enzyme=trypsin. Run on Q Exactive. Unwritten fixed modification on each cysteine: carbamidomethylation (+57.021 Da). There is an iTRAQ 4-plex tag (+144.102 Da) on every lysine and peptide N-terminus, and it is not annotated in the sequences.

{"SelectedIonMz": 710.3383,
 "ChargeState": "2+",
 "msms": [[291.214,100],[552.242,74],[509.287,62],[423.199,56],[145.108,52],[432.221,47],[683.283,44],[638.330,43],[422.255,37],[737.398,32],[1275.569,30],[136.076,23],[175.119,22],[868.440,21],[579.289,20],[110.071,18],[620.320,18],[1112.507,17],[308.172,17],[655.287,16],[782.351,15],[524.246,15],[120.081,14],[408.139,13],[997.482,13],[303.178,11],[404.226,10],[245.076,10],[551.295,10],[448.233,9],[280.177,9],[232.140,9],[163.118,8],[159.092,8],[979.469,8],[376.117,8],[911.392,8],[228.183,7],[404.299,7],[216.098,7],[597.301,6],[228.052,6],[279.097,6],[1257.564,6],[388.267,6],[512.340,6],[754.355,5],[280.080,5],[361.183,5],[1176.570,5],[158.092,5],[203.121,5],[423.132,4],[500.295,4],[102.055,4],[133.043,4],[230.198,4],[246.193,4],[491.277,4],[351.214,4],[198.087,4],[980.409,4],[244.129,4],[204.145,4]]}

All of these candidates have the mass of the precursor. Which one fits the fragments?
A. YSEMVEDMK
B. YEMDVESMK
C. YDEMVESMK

Answer: C

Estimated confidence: 99%
Ions assigned:
- imm(E), 102.055
- imm(Y), 136.076
- whole tag, 145.108
- int. DE, 245.076
- a1+, 280.177
- y1+, 291.214
- b1+, 308.172
- int. DEM, 376.117
- y2+, 422.255
- b2+, 423.199
- y3-H2O+, 491.277
- y3+, 509.287
- a3+, 524.246
- b3+, 552.242
- y4-H2O+, 620.320
- y4+, 638.330
- a4+, 655.287
- b4+, 683.283
- y5+, 737.398
- a5+, 754.355
- b5+, 782.351
- y6+, 868.440
- b6+, 911.392
- y7-H2O+, 979.469
- b7-H2O+, 980.409
- y7+, 997.482
- y8+, 1112.507